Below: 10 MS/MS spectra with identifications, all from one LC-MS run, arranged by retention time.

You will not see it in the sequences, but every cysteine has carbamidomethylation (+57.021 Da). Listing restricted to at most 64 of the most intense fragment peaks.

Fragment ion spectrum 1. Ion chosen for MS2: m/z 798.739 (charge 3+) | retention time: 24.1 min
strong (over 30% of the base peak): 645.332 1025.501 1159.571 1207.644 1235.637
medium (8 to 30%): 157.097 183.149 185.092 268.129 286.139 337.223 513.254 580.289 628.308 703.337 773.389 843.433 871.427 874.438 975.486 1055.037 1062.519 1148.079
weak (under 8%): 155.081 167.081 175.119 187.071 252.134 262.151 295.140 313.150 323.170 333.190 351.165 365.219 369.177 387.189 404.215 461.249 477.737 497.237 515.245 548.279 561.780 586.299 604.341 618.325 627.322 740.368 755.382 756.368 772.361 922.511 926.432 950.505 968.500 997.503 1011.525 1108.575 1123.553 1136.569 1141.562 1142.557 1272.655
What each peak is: 175.12 = y1+ +R; 262.15 = y2+ +S; 333.19 = y3+ +A; 461.25 = y4+ +Q; 548.28 = y5+ +S; 645.33 = y6+ +P; 323.17 = y6++; 773.39 = y7+ +Q; 874.44 = y8+ +T; 975.49 = y9+ +T; 1062.52 = y10+ +S; 1159.57 = y11+ +P; 580.29 = y11++; 1272.66 = y12+ +L; 1011.53 = y20++; 1055.04 = y21++ +S; 1148.08 = y23++ +GE; 157.10 = b2+ +VG; 286.14 = b3+ +E; 703.34 = b7+; 871.43 = b9+ +PA; 1025.50 = b11+ +PG; 513.25 = b11++; 561.78 = b12++ +P; 1235.64 = b13+ +L; 618.33 = b13++; 627.32 = y6-H2O+; 628.31 = y6-NH3+; 755.38 = y7-H2O+; 756.37 = y7-NH3+; 1141.56 = y11-H2O+; 268.13 = b3-H2O+; 843.43 = a9+; 997.50 = a11+; 1207.64 = a13+; 155.08 = PG internal; 167.08 = PS-H2O internal; 185.09 = PS internal; 187.07 = GE internal; 252.13 = PGP internal; 295.14 = QPS-H2O internal; 313.15 = QPS internal; 365.22 = PGPL internal; 387.19 = PSTT internal; 515.25 = PSTTQ internal; 1142.56 = y11-H2O+ isotope
Leading candidate: VGESSSRPAPGPLPSTTQPSQASR (secure)

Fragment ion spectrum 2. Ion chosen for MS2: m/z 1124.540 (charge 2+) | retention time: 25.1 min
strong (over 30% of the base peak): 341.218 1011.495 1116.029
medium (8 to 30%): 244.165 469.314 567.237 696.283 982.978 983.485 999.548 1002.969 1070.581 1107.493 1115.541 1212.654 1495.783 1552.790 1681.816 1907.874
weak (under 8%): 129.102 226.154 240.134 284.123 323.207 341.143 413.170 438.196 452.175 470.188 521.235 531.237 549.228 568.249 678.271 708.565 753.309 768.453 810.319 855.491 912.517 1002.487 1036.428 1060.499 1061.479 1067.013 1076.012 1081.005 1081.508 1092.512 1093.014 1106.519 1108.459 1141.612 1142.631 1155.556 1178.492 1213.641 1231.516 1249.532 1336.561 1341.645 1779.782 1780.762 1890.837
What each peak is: 244.17 = y2+ +PK; 341.22 = y3+ +P; 469.31 = y4+ +K; 768.45 = y7+ +GLE; 855.49 = y8+ +S; 912.52 = y9+ +G; 999.55 = y10+ +S; 1070.58 = y11+ +A; 1141.61 = y12+ +A; 1212.65 = y13+ +A; 1495.78 = y16+ +PGE; 1552.79 = y17+ +G; 1681.82 = y18+ +E; 982.98 = y21++ +PGE; 1011.50 = y22++ +G; 1076.01 = y23++ +E; 284.12 = b3+ +PEG; 438.20 = b5+ +PG; 567.24 = b6+ +E; 696.28 = b7+ +E; 753.31 = b8+ +G; 1036.43 = b11+ +PGE; 1178.49 = b13+ +AA; 1249.53 = b14+ +A; 1336.56 = b15+ +S; 1779.78 = b20+; 1907.87 = b21+ +K; 1002.97 = b22++ +P; 129.10 = y1-H2O+; 226.15 = y2-H2O+; 323.21 = y3-H2O+; 1002.49 = y22-H2O++; 1067.01 = y23-H2O++; 549.23 = b6-H2O+; 678.27 = b7-H2O+; 1231.52 = b14-H2O+; 1890.84 = b21-NH3+; 1115.54 = parent-H2O++; 1116.03 = parent-NH3++; 341.14 = EGPG internal; 470.19 = PGEEG internal; 983.49 = y21++ isotope
Leading candidate: PEGPGEEGPGEAAASGSGLEKPPK (secure)

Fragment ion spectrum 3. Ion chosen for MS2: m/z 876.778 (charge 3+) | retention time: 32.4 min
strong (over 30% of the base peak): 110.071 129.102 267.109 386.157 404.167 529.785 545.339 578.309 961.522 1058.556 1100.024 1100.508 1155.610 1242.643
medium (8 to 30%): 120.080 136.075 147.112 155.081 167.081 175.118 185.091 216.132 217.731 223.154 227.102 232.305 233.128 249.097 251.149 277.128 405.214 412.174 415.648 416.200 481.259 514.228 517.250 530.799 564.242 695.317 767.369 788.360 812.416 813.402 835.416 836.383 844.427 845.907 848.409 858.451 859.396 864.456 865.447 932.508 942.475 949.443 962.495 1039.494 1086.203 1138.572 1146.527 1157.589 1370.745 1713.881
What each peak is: 175.12 = y1+ +R; 545.34 = y5+; 864.46 = y8+ +GFD; 481.26 = y9++ +P; 1058.56 = y10+ +P; 529.79 = y10++; 1155.61 = y11+ +P; 578.31 = y11++; 1242.64 = y12+ +S; 1370.75 = y13+ +K; 267.11 = b2+ +EH; 404.17 = b3+ +H; 517.25 = b4+ +I; 249.10 = b2-H2O+; 386.16 = b3-H2O+; 564.24 = b10-H2O++; 155.08 = PG internal; 167.08 = PS-H2O internal; 185.09 = PS internal; 216.13 = KS internal; 223.15 = HI-CO internal; 251.15 = HI internal; 514.23 = PPGFD internal; 110.07 = immonium H; 120.08 = immonium F
Leading candidate: EHHINTDNPSLKSPPPGFDSVIAR (probable)

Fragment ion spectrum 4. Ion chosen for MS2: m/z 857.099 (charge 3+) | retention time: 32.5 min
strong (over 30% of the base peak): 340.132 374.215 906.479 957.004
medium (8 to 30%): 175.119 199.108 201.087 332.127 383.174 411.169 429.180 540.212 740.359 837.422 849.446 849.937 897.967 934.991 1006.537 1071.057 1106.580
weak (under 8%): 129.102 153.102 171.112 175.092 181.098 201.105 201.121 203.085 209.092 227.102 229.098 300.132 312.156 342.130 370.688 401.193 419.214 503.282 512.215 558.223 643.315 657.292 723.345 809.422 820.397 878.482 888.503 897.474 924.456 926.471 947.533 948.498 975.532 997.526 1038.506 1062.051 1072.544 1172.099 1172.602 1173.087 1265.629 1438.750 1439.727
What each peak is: 175.12 = y1+ +R; 374.22 = y3+ +QA; 643.32 = y6+ +PGD; 370.69 = y7++ +P; 837.42 = y8+ +P; 419.21 = y8++; 924.46 = y9+ +S; 1038.51 = y10+ +N; 1265.63 = y12+ +NI; 809.42 = y15++ +PVR; 906.48 = y17++ +PP; 957.00 = y18++ +T; 1006.54 = y19++ +V; 1071.06 = y20++ +E; 1106.58 = y21++ +A; 1172.10 = y22++ +M; 227.10 = b2+ +EP; 429.18 = b4+ +MA; 558.22 = b5+ +E; 657.29 = b6+ +V; 723.35 = y7-NH3+; 820.40 = y8-NH3+; 849.45 = y16-NH3++; 897.47 = y17-H2O++; 897.97 = y17-NH3++; 948.50 = y18-NH3++; 997.53 = y19-H2O++; 1062.05 = y20-H2O++; 209.09 = b2-H2O+; 340.13 = b3-H2O+; 411.17 = b4-H2O+; 540.21 = b5-H2O+; 199.11 = a2+; 175.09 = MA-CO internal; 201.09 = AE internal; 203.09 = MA internal; 332.13 = MAE internal; 1172.60 = y22++ isotope
Leading candidate: EPMAEVTPPPVRNINSPPPGDQAR (secure)

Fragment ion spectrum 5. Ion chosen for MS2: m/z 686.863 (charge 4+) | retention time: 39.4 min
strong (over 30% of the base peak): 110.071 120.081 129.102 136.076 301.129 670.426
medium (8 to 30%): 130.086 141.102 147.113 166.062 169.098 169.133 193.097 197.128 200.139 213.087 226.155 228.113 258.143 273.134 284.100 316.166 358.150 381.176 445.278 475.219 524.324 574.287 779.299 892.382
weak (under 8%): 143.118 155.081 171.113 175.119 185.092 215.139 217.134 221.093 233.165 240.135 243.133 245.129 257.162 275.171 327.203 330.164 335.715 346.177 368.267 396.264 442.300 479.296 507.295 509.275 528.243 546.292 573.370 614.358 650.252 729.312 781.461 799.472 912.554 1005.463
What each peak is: 147.11 = y1+ +K; 275.17 = y2+ +Q; 445.28 = y4+ +GI; 573.37 = y5+ +K; 670.43 = y6+ +P; 335.72 = y6++; 799.47 = y7+ +E; 912.55 = y8+ +I; 614.36 = y11++ +PAF; 301.13 = b2+ +YH; 358.15 = b3+ +G; 650.25 = b5+ +YE; 779.30 = b6+ +E; 892.38 = b7+ +L; 1005.46 = b8+ +L; 129.10 = y1-H2O+; 130.09 = y1-NH3+; 257.16 = y2-H2O+; 258.14 = y2-NH3+; 327.20 = y6-NH3++; 781.46 = y7-H2O+; 273.13 = a2+; 141.10 = PA-CO internal; 143.12 = GI-CO internal; 169.10 = PA internal; 171.11 = GI internal; 185.09 = PD-CO internal; 193.10 = GY-CO internal; 197.13 = LT-H2O internal; 200.14 = AK internal; 213.09 = PD internal; 215.14 = LT internal; 221.09 = GY internal; 226.16 = KP internal; 243.13 = EL internal; 316.17 = PAF internal; 381.18 = PDPA internal; 528.24 = PDPAF internal; 110.07 = immonium H; 120.08 = immonium F; 136.08 = immonium Y
Leading candidate: YHGYEELLTAKPDPAFIEPKGIQK (secure)

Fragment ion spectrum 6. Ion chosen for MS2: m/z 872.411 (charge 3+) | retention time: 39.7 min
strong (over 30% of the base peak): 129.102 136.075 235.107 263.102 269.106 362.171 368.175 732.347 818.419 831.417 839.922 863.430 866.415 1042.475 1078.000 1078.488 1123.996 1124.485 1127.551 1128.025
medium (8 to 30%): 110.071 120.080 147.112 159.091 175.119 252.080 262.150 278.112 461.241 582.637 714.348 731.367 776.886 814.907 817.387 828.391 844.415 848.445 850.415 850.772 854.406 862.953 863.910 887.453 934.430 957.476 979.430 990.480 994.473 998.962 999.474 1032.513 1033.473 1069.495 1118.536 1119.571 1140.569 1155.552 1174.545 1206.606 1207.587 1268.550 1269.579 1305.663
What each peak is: 175.12 = y1+ +R; 262.15 = y2+ +S; 731.37 = y6+; 1032.51 = y9+ +TLS; 1119.57 = y10+ +S; 1206.61 = y11+ +S; 1305.66 = y12+ +V; 934.43 = y17++; 998.96 = y18++ +E; 1042.48 = y19++ +S; 1078.00 = y20++ +A; 1127.55 = y21++ +V; 263.10 = b2+ +DF; 362.17 = b3+ +V; 461.24 = b4+ +V; 714.35 = y6-NH3+; 1033.47 = y19-H2O++; 1069.50 = y20-NH3++; 1118.54 = y21-H2O++; 235.11 = a2+; 866.42 = parent-H2O+++; 120.08 = immonium F
Leading candidate: DFVVASETSDCVVSSTLSPEKDSR (secure)

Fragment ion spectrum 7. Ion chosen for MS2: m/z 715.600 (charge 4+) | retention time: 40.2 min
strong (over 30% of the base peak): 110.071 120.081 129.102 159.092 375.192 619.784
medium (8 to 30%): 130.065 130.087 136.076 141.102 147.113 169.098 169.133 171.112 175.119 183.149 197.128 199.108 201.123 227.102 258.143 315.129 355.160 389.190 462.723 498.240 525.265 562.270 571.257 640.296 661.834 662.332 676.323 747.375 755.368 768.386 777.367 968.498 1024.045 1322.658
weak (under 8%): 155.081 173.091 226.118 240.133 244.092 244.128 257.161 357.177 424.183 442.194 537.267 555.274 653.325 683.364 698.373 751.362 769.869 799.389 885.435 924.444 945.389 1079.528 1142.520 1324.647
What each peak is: 147.11 = y1+ +K; 525.27 = y4+ +SYQ; 640.30 = y5+ +D; 768.39 = y6+ +K; 968.50 = y8+ +SI; 1322.66 = y11+ +PEQ; 661.83 = y11++; 777.37 = b7+; 389.19 = b7++; 924.44 = b8+ +F; 462.72 = b8++; 498.24 = b9++ +A; 562.27 = b10++ +Q; 619.78 = b11++ +D; 676.32 = b12++ +L; 129.10 = y1-H2O+; 130.09 = y1-NH3+; 257.16 = y2-H2O+; 258.14 = y2-NH3+; 751.36 = y6-NH3+; 1079.53 = y9-NH3+; 653.33 = y11-NH3++; 169.13 = PV-CO internal; 197.13 = PV internal; 199.11 = PE-CO internal; 201.12 = SI internal; 227.10 = PE internal; 244.09 = QD internal; 244.13 = KD internal; 315.13 = AQD internal; 355.16 = PEQ internal; 357.18 = QDL internal; 442.19 = PEQS internal; 555.27 = PEQSI internal; 110.07 = immonium H; 120.08 = immonium F; 136.08 = immonium Y; 159.09 = immonium W; 662.33 = y11++ isotope
Leading candidate: PPVVCSHFAQDLWPEQSIKDSYQK (secure)

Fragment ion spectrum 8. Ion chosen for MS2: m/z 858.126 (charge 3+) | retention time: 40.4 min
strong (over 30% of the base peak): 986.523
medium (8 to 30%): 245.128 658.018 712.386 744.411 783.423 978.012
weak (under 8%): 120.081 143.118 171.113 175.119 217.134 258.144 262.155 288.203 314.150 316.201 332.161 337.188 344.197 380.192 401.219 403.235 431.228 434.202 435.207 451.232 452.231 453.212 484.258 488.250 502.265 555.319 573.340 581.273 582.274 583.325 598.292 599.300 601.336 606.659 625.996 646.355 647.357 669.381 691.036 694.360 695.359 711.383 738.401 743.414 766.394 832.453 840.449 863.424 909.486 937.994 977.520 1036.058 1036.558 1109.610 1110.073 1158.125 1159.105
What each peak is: 175.12 = y1+ +R; 288.20 = y2+ +I; 1109.61 = y9+; 555.32 = y9++; 832.45 = y14++; 937.99 = y17++ +GPG; 986.52 = y18++ +P; 1036.06 = y19++ +V; 1158.13 = y21++ +PF; 171.11 = b2+ +GL; 258.14 = b3+ +S; 502.27 = b5+ +PF; 601.34 = b6+ +V; 909.49 = b10+; 977.52 = y18-H2O++; 978.01 = y18-NH3++; 337.19 = b4-H2O+; 484.26 = b5-H2O+; 583.33 = b6-H2O+; 143.12 = a2+; 573.34 = a6+; 217.13 = PF-CO internal; 245.13 = PF internal; 314.15 = SPF-H2O internal; 332.16 = SPF internal; 344.20 = PFV internal; 401.22 = FVPG internal; 431.23 = SPFV internal; 120.08 = immonium F; 1036.56 = y19++ isotope
Leading candidate: GLSPFVPGPGPLQTDLHAQRSEIR (probable)

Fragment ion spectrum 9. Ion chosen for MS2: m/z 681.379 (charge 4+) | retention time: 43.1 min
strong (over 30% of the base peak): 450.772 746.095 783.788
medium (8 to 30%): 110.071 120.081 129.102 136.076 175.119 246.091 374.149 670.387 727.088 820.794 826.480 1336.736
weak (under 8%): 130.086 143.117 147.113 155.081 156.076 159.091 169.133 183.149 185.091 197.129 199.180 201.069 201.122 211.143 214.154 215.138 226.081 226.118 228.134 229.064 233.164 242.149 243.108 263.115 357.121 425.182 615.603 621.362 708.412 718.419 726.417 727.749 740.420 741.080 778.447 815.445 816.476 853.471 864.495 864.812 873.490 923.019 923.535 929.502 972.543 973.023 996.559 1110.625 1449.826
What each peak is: 175.12 = y1+ +R; 450.77 = y7++; 718.42 = y12++; 621.36 = y16+++; 670.39 = y17+++ +F; 727.09 = y19+++ +GL; 746.10 = y20+++ +G; 783.79 = y21+++ +L; 826.48 = y22+++ +Q; 864.50 = y23+++ +N; 246.09 = b2+ +MN; 374.15 = b3+ +Q; 816.48 = y14-NH3++; 873.49 = y15-NH3++; 923.02 = y16-NH3++; 996.56 = y17-NH3++; 229.06 = b2-NH3+; 357.12 = b3-NH3+; 183.15 = PL-CO internal; 211.14 = PL internal; 214.15 = QL-CO internal; 228.13 = LGG internal; 242.15 = QL internal; 243.11 = NQ internal; 120.08 = immonium F
Leading candidate: MNQLGGLFVNGRPLPLDTRQQIVR (probable)

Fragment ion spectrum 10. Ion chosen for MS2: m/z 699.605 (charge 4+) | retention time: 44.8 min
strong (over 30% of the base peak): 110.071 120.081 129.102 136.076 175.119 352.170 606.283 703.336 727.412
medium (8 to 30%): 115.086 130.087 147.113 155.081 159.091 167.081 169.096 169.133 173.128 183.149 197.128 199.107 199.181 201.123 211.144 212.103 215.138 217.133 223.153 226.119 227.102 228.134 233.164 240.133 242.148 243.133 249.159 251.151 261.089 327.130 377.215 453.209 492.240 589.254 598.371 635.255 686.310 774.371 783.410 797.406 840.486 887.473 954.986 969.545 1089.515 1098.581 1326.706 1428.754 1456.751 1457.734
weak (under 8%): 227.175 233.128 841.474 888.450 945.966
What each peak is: 175.12 = y1+ +R; 377.22 = y3+ +TT; 492.24 = y4+ +D; 606.28 = y5+ +N; 703.34 = y6+ +P; 352.17 = y6++; 774.37 = y7+ +A; 887.47 = y8+ +I; 1089.52 = y10+ +SD; 598.37 = b5+; 727.41 = b6+ +E; 840.49 = b7+ +L; 969.55 = b8+ +E; 1098.58 = b9+ +E; 1456.75 = b12+ +LNM; 797.41 = b13++ +H; 954.99 = b16++ +LSD; 589.25 = y5-NH3+; 686.31 = y6-NH3+; 888.45 = b15-H2O++; 945.97 = b16-H2O++; 1428.75 = a12+; 169.10 = AP internal; 173.13 = SL-CO internal; 201.12 = SL internal; 212.10 = PN internal; 215.14 = EL-CO internal; 223.15 = HL-CO internal; 228.13 = LN internal; 242.15 = LQ internal; 243.13 = EL internal; 251.15 = HL internal; 327.13 = PND internal; 453.21 = HLSD internal; 110.07 = immonium H
Leading candidate: LRSLQELEELNMHLSDIAPNDTTR (secure)

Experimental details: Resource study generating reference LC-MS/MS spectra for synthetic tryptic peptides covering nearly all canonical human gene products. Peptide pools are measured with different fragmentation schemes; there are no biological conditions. Sample details: run type: standard. How were the ions fragmented? By HCD. Sample: chemically synthesised peptides.